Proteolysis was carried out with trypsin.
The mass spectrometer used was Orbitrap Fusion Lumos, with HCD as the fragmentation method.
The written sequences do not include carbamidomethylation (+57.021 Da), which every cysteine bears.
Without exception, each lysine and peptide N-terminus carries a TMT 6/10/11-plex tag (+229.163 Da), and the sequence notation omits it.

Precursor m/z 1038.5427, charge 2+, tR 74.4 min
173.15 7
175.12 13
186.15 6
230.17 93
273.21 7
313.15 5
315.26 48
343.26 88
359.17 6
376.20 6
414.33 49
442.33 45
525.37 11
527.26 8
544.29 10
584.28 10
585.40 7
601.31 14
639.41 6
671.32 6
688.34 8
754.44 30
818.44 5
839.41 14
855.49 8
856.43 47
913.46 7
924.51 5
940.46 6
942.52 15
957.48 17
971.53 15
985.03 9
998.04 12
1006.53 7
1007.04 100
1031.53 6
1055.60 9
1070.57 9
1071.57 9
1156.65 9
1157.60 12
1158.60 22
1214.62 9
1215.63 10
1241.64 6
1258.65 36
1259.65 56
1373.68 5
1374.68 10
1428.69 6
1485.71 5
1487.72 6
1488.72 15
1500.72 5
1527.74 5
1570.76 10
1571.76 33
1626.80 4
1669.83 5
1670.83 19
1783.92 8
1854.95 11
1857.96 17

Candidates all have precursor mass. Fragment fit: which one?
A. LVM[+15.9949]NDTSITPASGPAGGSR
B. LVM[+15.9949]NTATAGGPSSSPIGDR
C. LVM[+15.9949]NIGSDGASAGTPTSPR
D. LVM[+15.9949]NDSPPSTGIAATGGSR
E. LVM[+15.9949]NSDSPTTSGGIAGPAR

A

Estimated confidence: secure, 99%
Labelled peaks:
mz,ion
175.12,y1
230.17,tag ion
313.15,internal-PASG
315.26,a1
343.26,b1
359.17,y4-NH3
376.20,y4
414.33,a2
442.33,b2
525.37,b3-CH4SO
527.26,y6-NH3
544.29,y6
584.28,y7-NH3
601.31,y7
639.41,b4-CH4SO
671.32,y8-NH3
688.34,y8
754.44,b5-CH4SO
818.44,b5
839.41,y10-NH3
855.49,b6-CH4SO
856.43,y10
940.46,y11-NH3
942.52,b7-CH4SO
957.48,y11
1055.60,b8-CH4SO
1070.57,y12
1071.57,y12 isotope
1156.65,b9-CH4SO
1157.60,y13
1258.65,y14
1373.68,y15
1487.72,y16
1570.76,y17-CH4SO
1669.83,y18-CH4SO